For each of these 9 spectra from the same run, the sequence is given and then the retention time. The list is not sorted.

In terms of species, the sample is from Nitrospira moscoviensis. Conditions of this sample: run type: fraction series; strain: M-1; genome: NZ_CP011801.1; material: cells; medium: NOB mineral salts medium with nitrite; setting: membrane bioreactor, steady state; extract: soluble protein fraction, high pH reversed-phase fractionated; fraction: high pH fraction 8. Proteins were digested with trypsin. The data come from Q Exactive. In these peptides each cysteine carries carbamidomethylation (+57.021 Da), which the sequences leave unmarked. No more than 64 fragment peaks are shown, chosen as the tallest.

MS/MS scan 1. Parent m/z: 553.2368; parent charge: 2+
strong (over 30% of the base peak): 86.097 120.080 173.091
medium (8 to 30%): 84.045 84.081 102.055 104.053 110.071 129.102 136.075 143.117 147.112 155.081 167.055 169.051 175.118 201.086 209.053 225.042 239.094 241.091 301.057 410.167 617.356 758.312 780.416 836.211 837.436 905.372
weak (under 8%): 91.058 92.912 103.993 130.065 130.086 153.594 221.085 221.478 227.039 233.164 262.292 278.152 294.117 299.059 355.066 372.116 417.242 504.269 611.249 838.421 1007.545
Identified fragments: 147.112 -> y1, 278.152 -> y2, 611.249 -> y5, 758.312 -> y6, 201.086 -> b2, 129.102 -> y1-H2O, 130.086 -> y1-NH3, 173.091 -> a2, 410.167 -> int FFD, 84.045 -> E-H2O immonium, 84.081 -> K-NH3 immonium, 102.055 -> E immonium, 104.053 -> M immonium, 120.080 -> F immonium
Possible sequences:
1. AEFFDMSMK, very high
Looks chimeric with: VGLGYLTLDR/2 at m/z 553.81, with 175.118 -> y1, 617.356 -> y5, 780.416 -> y6, 837.436 -> y7, 1007.545 -> y9
tR = 64.7 min

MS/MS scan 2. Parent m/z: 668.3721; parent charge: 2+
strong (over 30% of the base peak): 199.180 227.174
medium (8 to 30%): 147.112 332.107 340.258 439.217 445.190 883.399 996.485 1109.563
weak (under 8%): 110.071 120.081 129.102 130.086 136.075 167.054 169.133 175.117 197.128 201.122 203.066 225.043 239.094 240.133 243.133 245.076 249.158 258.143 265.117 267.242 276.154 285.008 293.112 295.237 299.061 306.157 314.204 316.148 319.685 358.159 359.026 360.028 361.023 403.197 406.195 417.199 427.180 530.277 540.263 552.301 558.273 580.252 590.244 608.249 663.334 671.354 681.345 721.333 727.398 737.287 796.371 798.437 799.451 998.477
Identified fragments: 147.112 -> y1, 276.154 -> y2, 439.217 -> y3, 552.301 -> y4, 681.345 -> y5, 796.371 -> y6, 883.399 -> y7, 996.485 -> y8, 1109.563 -> y9, 227.174 -> b2, 340.258 -> b3, 129.102 -> y1-H2O, 130.086 -> y1-NH3, 258.143 -> y2-H2O, 663.334 -> y5-H2O, 199.180 -> a2, 201.122 -> int IS, 203.066 -> int SD, 243.133 -> int EI, 245.076 -> int DE, 265.117 -> int YE-CO, 293.112 -> int YE, 314.204 -> int LIS, 316.148 -> int ISD, 332.107 -> int SDE, 358.159 -> int DEI, 406.195 -> int EIY, 445.190 -> int ISDE, 136.075 -> Y immonium
Possible sequences:
1. LLLISDEIYEK, very high
tR = 71.5 min

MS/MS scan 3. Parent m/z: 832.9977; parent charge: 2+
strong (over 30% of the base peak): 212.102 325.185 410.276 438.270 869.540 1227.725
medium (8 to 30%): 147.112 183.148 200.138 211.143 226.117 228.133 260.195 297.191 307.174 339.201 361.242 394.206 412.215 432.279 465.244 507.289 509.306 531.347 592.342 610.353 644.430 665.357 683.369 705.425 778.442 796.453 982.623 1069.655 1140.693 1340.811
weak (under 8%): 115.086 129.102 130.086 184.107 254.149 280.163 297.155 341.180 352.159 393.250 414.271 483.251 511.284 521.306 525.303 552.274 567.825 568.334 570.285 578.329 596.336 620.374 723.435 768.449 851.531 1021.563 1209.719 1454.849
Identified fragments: 147.112 -> y1, 260.195 -> y2, 361.242 -> y3, 432.279 -> y4, 531.347 -> y5, 644.430 -> y6, 869.540 -> y8, 982.623 -> y9, 1069.655 -> y10, 1140.693 -> y11, 1227.725 -> y12, 1340.811 -> y13, 1454.849 -> y14, 211.143 -> b2, 325.185 -> b3, 438.270 -> b4, 525.303 -> b5, 596.336 -> b6, 683.369 -> b7, 796.453 -> b8, 1021.563 -> b10, 129.102 -> y1-H2O, 130.086 -> y1-NH3, 414.271 -> y4-H2O, 851.531 -> y8-H2O, 1209.719 -> y12-H2O, 307.174 -> b3-H2O, 507.289 -> b5-H2O, 578.329 -> b6-H2O, 665.357 -> b7-H2O, 778.442 -> b8-H2O, 183.148 -> a2, 297.191 -> a3, 410.276 -> a4, 184.107 -> int PN-CO, 200.138 -> int NI-CO, 212.102 -> int PN, 226.117 -> int PQ, 228.133 -> int NI, 339.201 -> int IPQ, 412.215 -> int PNIS, 483.251 -> int PNISA, 509.306 -> int PQLVA, 570.285 -> int PNISAS, 610.353 -> int PQLVAT
Possible sequences:
1. LPNISASIPQLVATIK, very high
tR = 93.0 min

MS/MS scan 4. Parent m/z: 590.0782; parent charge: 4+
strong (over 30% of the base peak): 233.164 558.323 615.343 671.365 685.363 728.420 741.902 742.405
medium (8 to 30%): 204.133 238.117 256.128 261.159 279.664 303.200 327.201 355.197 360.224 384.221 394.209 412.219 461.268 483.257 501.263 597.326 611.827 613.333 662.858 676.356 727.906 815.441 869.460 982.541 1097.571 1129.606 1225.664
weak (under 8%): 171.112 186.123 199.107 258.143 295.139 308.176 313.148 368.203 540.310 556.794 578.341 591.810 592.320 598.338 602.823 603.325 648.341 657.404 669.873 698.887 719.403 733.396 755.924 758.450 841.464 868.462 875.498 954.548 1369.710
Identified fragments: 204.133 -> y2, 303.200 -> y3, 360.224 -> y4, 461.268 -> y5, 558.323 -> y6, 279.664 -> y6^2+, 615.343 -> y7, 308.176 -> y7^2+, 728.420 -> y8, 875.498 -> y9, 258.143 -> b3, 501.263 -> b5, 868.462 -> b8, 483.257 -> b9^2+, 611.827 -> b12^2+, 1369.710 -> b13, 685.363 -> b13^2+, 741.902 -> b14^2+, 815.441 -> b15^2+, 186.123 -> y2-H2O, 540.310 -> y6-H2O, 597.326 -> y7-H2O, 602.823 -> b12-H2O^2+, 676.356 -> b13-H2O^2+, 733.396 -> b14-NH3^2+, 1097.571 -> b22-NH3^2+, 171.112 -> int GI, 199.107 -> int PT, 233.164 -> int FL-CO, 238.117 -> int GPT-H2O, 256.128 -> int GPT, 261.159 -> int FL, 313.148 -> int GPTG, 355.197 -> int PIGS, 368.203 -> int PNR, 412.219 -> int PTGVG, 578.341 -> int PNRPI, 603.325 -> b12-H2O^2+ M+1, 742.405 -> b14^2+ M+1
Possible sequences:
1. SGIKDPNRPIGSFLFLGPTGVGK, very high
tR = 71.7 min

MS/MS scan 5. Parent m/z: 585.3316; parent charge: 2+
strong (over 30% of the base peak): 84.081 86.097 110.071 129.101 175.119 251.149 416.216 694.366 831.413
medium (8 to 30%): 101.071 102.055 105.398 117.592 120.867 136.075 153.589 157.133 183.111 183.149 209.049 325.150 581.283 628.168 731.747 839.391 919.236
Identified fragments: 175.119 -> y1, 581.283 -> y4, 694.366 -> y5, 416.216 -> y6^2+, 251.149 -> int IH, 84.081 -> K-NH3 immonium, 86.097 -> L/I immonium, 110.071 -> H immonium
Possible sequences:
1. KPIHLFCVR, very high
tR = 30.8 min

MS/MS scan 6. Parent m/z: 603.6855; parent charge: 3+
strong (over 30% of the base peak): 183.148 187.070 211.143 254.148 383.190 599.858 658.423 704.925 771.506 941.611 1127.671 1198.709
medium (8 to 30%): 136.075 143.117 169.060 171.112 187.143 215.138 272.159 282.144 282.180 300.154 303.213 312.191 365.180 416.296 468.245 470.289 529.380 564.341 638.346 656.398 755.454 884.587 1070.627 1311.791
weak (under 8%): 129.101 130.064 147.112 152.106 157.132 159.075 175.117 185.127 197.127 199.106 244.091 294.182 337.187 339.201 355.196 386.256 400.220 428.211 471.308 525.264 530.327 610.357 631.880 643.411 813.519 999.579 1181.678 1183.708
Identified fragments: 147.112 -> y1, 303.213 -> y2, 416.296 -> y3, 529.380 -> y4, 658.423 -> y5, 771.506 -> y6, 386.256 -> y6^2+, 884.587 -> y7, 941.611 -> y8, 471.308 -> y8^2+, 1127.671 -> y10, 564.341 -> y10^2+, 1198.709 -> y11, 599.858 -> y11^2+, 1311.791 -> y12, 656.398 -> y12^2+, 704.925 -> y13^2+, 755.454 -> y14^2+, 187.070 -> b2, 300.154 -> b3, 129.101 -> y1-H2O, 1181.678 -> y11-NH3, 169.060 -> b2-H2O, 282.144 -> b3-H2O, 383.190 -> b4-H2O, 159.075 -> a2, 272.159 -> a3, 143.117 -> int GL-CO, 157.132 -> int LA-CO, 171.112 -> int GL, 183.148 -> int PL-CO, 185.127 -> int LA, 187.143 -> int LT-CO, 197.127 -> int LT-H2O, 199.106 -> int TP, 211.143 -> int PL, 215.138 -> int LT, 244.091 -> int GEG, 282.180 -> int PLA, 294.182 -> int LTP-H2O, 312.191 -> int LTP, 339.201 -> int PLAG, 468.245 -> int PLAGE, 525.264 -> int PLAGEG
Possible sequences:
1. EGLTPLAGEGLLELIRK, very high
tR = 91.7 min

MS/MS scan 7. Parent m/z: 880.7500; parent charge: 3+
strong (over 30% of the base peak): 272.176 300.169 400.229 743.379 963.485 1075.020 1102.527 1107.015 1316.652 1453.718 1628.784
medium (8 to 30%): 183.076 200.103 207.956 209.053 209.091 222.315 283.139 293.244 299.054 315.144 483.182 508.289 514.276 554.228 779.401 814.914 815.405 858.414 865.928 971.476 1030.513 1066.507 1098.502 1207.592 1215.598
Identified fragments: 400.229 -> y3, 514.276 -> y4, 743.379 -> y6, 858.414 -> y7, 971.476 -> y8, 1102.527 -> y9, 1215.598 -> y10, 1316.652 -> y11, 1453.718 -> y12, 1107.015 -> y20^2+, 300.169 -> b2, 1075.020 -> y20-CH4SO^2+, 1098.502 -> y20-NH3^2+, 272.176 -> a2, 283.139 -> int QPG, 315.144 -> int WQ
Possible sequences:
1. LWQPGAGGM(+15.99)CLHTIMLDQTNPQR, very high
tR = 70.3 min

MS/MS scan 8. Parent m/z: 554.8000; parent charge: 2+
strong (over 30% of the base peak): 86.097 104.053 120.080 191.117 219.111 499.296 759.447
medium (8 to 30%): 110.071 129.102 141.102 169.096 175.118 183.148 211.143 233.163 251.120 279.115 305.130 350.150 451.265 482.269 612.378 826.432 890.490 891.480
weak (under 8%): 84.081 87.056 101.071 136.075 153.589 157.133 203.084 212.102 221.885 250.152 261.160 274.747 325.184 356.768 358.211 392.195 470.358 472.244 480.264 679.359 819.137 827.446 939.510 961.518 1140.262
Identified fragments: 175.118 -> y1, 499.296 -> y4, 250.152 -> y4^2+, 612.378 -> y5, 759.447 -> y6, 890.490 -> y7, 961.518 -> y8, 219.111 -> b2, 350.150 -> b3, 482.269 -> y4-NH3, 191.117 -> a2, 183.148 -> int LP-CO, 203.084 -> int AM, 211.143 -> int LP, 212.102 -> int PN, 233.163 -> int FL-CO, 251.120 -> int MF-CO, 261.160 -> int FL, 279.115 -> int MF, 325.184 -> int LPN, 358.211 -> int FLP, 392.195 -> int MFL, 86.097 -> L/I immonium, 87.056 -> N immonium, 104.053 -> M immonium, 120.080 -> F immonium
Possible sequences:
1. FAMFLPNLR, very high
tR = 79.9 min

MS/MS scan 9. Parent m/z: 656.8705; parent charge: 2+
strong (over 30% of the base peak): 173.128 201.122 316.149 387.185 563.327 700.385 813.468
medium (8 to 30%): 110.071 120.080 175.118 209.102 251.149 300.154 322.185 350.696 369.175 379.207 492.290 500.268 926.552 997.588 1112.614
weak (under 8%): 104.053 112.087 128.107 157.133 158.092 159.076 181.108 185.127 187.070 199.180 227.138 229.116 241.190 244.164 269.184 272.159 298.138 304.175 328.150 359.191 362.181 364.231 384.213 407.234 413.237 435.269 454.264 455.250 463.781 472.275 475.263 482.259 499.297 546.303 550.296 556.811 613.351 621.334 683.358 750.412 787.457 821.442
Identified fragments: 175.118 -> y1, 322.185 -> y2, 379.207 -> y3, 492.290 -> y4, 563.327 -> y5, 700.385 -> y6, 350.696 -> y6^2+, 813.468 -> y7, 407.234 -> y7^2+, 926.552 -> y8, 463.781 -> y8^2+, 997.588 -> y9, 499.297 -> y9^2+, 1112.614 -> y10, 556.811 -> y10^2+, 201.122 -> b2, 316.149 -> b3, 387.185 -> b4, 500.268 -> b5, 613.351 -> b6, 750.412 -> b7, 821.442 -> b8, 158.092 -> y1-NH3, 304.175 -> y2-H2O, 362.181 -> y3-NH3, 475.263 -> y4-NH3, 546.303 -> y5-NH3, 683.358 -> y6-NH3, 298.138 -> b3-H2O, 369.175 -> b4-H2O, 482.259 -> b5-H2O, 173.128 -> a2, 359.191 -> a4, 472.275 -> a5, 157.133 -> int AL-CO, 159.076 -> int DA-CO, 181.108 -> int HA-CO, 185.127 -> int AL, 187.070 -> int DA, 209.102 -> int HA, 229.116 -> int LD, 251.149 -> int LH, 300.154 -> int LDA, 364.231 -> int LLH, 413.237 -> int LDAL, 435.269 -> int ALLH, 110.071 -> H immonium, 112.087 -> R-NH3 immonium, 120.080 -> F immonium
Possible sequences:
1. SLDALLHALGFR, very high
tR = 102.1 min